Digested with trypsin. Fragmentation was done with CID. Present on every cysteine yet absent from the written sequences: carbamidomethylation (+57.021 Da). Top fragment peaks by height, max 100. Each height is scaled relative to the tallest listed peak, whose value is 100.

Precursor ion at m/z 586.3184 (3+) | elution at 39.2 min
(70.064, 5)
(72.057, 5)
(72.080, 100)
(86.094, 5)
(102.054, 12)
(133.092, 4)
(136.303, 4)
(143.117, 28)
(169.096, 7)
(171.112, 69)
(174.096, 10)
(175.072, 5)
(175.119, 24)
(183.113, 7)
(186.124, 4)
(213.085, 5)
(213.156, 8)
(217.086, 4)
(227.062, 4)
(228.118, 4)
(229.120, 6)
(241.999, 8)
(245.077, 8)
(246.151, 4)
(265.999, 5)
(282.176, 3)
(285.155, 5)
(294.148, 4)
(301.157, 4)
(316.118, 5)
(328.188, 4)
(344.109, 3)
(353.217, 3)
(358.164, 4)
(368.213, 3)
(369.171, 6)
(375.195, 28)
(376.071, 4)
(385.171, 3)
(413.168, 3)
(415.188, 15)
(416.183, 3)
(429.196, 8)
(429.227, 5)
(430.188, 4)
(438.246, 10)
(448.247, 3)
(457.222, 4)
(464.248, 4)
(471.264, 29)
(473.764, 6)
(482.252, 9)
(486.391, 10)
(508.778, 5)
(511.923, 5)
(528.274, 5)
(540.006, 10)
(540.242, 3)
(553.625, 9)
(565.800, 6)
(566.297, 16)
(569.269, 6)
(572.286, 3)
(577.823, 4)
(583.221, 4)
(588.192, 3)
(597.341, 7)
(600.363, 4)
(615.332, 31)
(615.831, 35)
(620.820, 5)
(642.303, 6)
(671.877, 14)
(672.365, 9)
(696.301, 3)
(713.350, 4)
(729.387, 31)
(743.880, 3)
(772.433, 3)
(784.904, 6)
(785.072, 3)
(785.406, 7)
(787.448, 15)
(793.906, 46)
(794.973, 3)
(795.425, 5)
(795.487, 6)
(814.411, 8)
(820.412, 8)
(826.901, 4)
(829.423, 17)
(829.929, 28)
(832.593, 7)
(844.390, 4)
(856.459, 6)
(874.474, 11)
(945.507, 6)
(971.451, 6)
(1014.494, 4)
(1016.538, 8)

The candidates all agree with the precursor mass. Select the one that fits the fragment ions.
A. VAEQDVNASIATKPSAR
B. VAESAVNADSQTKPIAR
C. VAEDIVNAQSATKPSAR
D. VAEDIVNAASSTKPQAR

Answer: D

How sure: strong
Peak identities:
imm(V) 72.080
b2 171.112
y15 2+ 793.906
y12 2+ isotope 615.831
y12 2+ 615.332
y14 2+ 729.387
y4 471.264
y16 2+ isotope 829.929
a2 143.117
y1 175.119
y16 2+ 829.423
y7 787.448
b4 415.188
y13 2+ 671.877
imm(E) 102.054
y8 874.474
internal AEDI 429.196
internal ED 245.077
y10 1016.538
y16-H2O 2+ 820.412
y15-NH3 2+ 785.406
y15-H2O 2+ 784.904
y9 945.507
y8-H2O 856.459
y11 2+ 565.800
imm(P) 70.064
b5 528.274
y8-NH3 2+ 429.227
y10 2+ 508.778
internal SS 175.072
internal VNA 285.155
imm(L/I) 86.094
internal DIV 328.188
y9-H2O 2+ 464.248